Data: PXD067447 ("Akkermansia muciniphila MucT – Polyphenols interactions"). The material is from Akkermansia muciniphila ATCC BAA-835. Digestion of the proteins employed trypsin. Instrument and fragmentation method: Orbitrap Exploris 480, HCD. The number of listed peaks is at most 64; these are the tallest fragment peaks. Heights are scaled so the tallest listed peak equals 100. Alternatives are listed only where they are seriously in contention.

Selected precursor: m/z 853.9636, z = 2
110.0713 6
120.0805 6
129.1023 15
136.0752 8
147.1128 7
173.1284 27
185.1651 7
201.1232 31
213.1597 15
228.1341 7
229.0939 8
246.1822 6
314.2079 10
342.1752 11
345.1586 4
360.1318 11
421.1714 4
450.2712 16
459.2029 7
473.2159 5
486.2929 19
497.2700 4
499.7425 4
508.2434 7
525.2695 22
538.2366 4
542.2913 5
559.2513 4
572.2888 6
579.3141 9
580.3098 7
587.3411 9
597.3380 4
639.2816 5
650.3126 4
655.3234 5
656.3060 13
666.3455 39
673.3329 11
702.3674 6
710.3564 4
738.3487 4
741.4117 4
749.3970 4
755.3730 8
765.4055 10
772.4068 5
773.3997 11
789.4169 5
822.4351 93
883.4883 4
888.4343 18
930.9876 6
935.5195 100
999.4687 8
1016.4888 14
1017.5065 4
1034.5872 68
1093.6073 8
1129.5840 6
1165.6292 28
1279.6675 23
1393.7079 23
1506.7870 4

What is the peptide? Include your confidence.
SLLNNMVIGVSEGFVK
Certainty: 99%
Competing matches: -

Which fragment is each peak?
147.1128 (y_1) | 246.1822 (y_2) | 450.2712 (y_4) | 579.3141 (y_5) | 666.3455 (y_6) | 822.4351 (y_8) | 935.5195 (y_9) | 1034.5872 (y_10) | 1165.6292 (y_11) | 1279.6675 (y_12) | 1393.7079 (y_13) | 1506.7870 (y_14) | 201.1232 (b_2) | 314.2079 (b_3) | 542.2913 (b_5) | 673.3329 (b_6) | 772.4068 (b_7) | 129.1023 (y_1-H2O) | 525.2695 (b_5-NH3) | 655.3234 (b_6-H2O) | 656.3060 (b_6-NH3) | 755.3730 (b_7-NH3) | 173.1284 (a_2) | 228.1341 (internal LN) | 229.0939 (internal NN) | 342.1752 (internal LNN) | 345.1586 (internal NMV) | 360.1318 (internal NNM) | 421.1714 (internal SEGF) | 459.2029 (internal NNMV) | 473.2159 (internal LNNM) | 120.0805 (imm(F))
Probable second peptide in the scan: VLIPTKLSDVAANTLKTAGYEVIQDADTPLEK/4 at m/z 854.22, with 213.1597 (b_2) | 486.2929 (y_4) | 587.3411 (y_5) | 702.3674 (y_6) | 773.3997 (y_7) | 888.4343 (y_8) | 1016.4888 (y_9)